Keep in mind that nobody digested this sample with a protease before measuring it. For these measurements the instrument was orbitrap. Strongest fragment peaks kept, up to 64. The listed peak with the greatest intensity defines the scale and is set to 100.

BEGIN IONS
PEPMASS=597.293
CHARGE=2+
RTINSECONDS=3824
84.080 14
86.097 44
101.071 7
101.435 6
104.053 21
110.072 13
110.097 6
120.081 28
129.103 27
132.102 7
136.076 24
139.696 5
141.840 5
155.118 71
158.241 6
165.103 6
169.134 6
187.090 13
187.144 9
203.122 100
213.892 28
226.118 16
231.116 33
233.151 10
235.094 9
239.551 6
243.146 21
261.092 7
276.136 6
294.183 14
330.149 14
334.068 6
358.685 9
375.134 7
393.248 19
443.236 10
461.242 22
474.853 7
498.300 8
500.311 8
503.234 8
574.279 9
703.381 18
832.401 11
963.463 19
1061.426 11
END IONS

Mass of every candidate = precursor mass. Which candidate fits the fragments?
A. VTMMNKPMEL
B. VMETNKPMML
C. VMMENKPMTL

Answer: C
b and y ions matched: 1 for A, 3 for B and 6 for C.

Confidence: 99%
Assignments: 203.122: a2, 86.097: L/I immonium, 231.116: b2, 461.242: y4, 104.053: M immonium, 963.463: y8, 703.381: y6, 330.149: PMT internal, 84.080: K-NH3 immonium, 233.151: y2, 443.236: y4-H2O, 132.102: y1, 375.134: MEN internal